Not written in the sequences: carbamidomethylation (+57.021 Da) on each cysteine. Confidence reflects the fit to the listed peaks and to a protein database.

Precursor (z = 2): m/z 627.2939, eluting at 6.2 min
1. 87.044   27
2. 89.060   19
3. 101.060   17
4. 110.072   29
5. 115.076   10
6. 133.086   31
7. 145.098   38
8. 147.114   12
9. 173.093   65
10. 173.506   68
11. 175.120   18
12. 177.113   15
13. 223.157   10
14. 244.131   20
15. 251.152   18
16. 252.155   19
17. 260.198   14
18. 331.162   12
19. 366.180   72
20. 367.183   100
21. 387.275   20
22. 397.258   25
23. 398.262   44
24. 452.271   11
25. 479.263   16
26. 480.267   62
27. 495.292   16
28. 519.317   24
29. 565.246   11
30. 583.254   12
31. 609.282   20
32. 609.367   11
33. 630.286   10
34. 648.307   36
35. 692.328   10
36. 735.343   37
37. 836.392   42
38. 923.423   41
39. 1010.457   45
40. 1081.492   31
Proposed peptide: TAASSTSSSNANR
How sure: secure
Calculated monoisotopic mass: 1252.5644 Da; Precursor mass error: +7.1 ppm; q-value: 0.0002
Peak annotations: 175.12 is y1 | 648.31 is y6 | 735.34 is y7 | 836.39 is y8 | 923.42 is y9 | 1010.46 is y10 | 1081.49 is y11 | 173.09 is b2 | 244.13 is b3 | 331.16 is b4 | 145.10 is a2

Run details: The sample analysed here came from Saccharomyces cerevisiae. Sample conditions: method: nano C18 LC, Orbitrap Fusion DDA, label-free. Proteins were proteolysed with trypsin. Which fragmentation method? HCD.